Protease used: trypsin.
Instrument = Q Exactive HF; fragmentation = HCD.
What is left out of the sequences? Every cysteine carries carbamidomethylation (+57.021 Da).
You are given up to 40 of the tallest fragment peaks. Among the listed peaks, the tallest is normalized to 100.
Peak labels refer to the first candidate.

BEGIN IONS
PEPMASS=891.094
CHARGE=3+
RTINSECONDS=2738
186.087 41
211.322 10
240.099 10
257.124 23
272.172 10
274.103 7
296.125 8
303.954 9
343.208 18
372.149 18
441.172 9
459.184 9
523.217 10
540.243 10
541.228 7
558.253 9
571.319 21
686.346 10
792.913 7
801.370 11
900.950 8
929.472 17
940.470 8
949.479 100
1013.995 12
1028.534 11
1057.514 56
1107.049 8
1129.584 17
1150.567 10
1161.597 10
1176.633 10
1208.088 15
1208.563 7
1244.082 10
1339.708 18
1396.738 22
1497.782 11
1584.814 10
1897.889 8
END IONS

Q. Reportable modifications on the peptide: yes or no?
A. No modifications to list.

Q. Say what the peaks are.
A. 949.48 is y18^2+, 1057.51 is y20^2+, 186.09 is b2, 257.12 is b3, 1396.74 is y13, 571.32 is y5, 343.21 is y3, 1339.71 is y12, 372.15 is b4, 929.47 is y8, 1129.58 is y10, 1208.09 is y23^2+, 1014.00 is y19^2+, 801.37 is y7, 1028.53 is y9, 1497.78 is y14, 540.24 is b6-H2O, 686.35 is y6, 272.17 is y2, 240.10 is b3-NH3, 1150.57 is y22^2+, 1584.81 is y15, 459.18 is b5, 441.17 is b5-H2O, 558.25 is b6, 1107.05 is y21^2+, 900.95 is y17^2+, 940.47 is y18-H2O^2+, 274.10 is internal ADS, 541.23 is b6-NH3, 792.91 is y15^2+

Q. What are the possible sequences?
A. NAADSVSEPSESTGPITVKDDVEAPR - very strong, 99%

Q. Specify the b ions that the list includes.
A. b2, b3, b4, b5 and b6.

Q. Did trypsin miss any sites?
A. 1 (after K19).

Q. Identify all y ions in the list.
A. y2, y3, y5, y6, y7, y8, y9, y10, y12, y13, y14, y15, y17, y18, y19, y20, y21, y22 and y23.